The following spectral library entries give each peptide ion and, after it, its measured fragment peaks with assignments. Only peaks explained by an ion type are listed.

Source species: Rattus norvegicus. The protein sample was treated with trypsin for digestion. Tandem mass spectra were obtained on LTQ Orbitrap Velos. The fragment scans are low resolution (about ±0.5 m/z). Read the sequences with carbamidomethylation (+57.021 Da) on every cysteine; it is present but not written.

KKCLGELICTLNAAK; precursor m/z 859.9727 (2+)
617.45	7	y6
777.46	33	y7
787.19	58	b14^2 or y14-H2O^2
796.25	100	y14^2
829.51	23	b7
851.40	71	parent-H2O^2
890.68	20	y8
942.71	22	b8
1003.52	16	y9
1189.67	32	y11
1190.62	24	y11 isotope
1203.84	14	b10
1302.96	16	y12
1430.89	7	b12
1462.85	24	y13
1463.74	25	y13 isotope
Reliability: high

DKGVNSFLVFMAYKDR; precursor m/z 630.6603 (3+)
581.19	19	y4
592.72	81	y15^3
619.81	14	b11^2
688.93	9	y11^2
746.23	14	y12^2
824.22	100	y14^2
849.52	12	b15-H2O^2
858.62	7	b15^2
Reliability: high

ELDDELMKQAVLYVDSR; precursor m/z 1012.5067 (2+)
377.30	12	y3
584.24	29	b5-H2O
639.32	39	y5
697.32	16	b6-H2O
752.41	63	y6
753.42	10	y6 isotope
776.35	61	y13^2
828.46	15	b7-H2O
834.07	79	y14^2
851.39	15	y7
891.69	33	y15^2
922.52	39	y8
923.47	28	y8 isotope
948.04	24	y16^2
1033.57	18	y9-NH3
1050.53	82	y9
1051.60	35	y9 isotope
1084.47	22	b9-H2O
1102.46	11	b9
1178.62	29	y10
1179.66	18	y10 isotope
1254.56	11	b11-H2O
1272.61	13	b11
1309.62	100	y11
1310.58	13	y11 isotope
1422.71	11	y12
1762.93	35	b15
1763.75	16	b15 isotope
Reliability: high

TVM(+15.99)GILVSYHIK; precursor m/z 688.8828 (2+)
500.41	6	b5-H2O
518.30	11	b5
560.42	12	y4
589.03	100	y10^2
647.41	42	y5
648.49	16	y5 isotope
680.08	24	parent-H2O^2
712.40	20	b7-H2O
730.55	7	b7
746.65	33	y6
747.51	18	y6 isotope
799.47	11	b8-H2O
841.55	7	y7-H2O
859.63	60	y7
860.57	35	y7 isotope
1029.69	27	y9
1030.59	18	y9 isotope
1117.63	7	b10
1176.69	16	y10
1177.75	7	y10 isotope
1230.79	9	b11
Reliability: high

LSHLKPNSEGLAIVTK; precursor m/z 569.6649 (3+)
503.06	100	y14^3
503.72	28	b9^2
532.23	8	b10^2 or y15^3
624.43	8	b12^2
628.87	12	y12^2
681.02	15	b13^2
685.60	20	y13^2
701.37	10	y7
702.51	5	y7 isotope
730.43	9	b14^2
754.08	18	y14^2
797.26	9	y15^2
Reliability: high